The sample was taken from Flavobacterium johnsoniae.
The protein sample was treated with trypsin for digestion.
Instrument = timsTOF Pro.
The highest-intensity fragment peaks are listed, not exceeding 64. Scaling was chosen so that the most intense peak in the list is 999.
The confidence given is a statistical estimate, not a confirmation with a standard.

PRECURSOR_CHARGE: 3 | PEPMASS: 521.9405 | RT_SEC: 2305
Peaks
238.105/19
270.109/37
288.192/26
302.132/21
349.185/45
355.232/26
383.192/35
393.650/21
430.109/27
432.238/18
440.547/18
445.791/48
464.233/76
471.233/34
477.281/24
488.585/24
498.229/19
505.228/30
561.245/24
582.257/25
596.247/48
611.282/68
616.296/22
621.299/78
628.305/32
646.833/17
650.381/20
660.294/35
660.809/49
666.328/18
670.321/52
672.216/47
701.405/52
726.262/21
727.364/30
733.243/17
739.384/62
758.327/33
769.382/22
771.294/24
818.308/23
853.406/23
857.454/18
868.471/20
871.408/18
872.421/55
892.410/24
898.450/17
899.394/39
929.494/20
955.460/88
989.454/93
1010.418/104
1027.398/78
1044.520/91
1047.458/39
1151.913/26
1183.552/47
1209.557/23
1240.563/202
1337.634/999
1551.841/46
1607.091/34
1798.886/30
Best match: LLPGDLSEKFDMAK
Confidence in the match: fairly confident
Modifications: none | Formula: C70H114N16O22S | Precursor error: -1.1 ppm | Matched intensity: 47% | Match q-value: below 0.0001
Fragment matches:
  270.109 internal PGD
  349.185 y3
  383.192 internal LPGD
  611.282 y5
  660.809 y12-NH3++
  739.384 y6
  955.460 y8
  1183.552 y10
  1240.563 y11
  1337.634 y12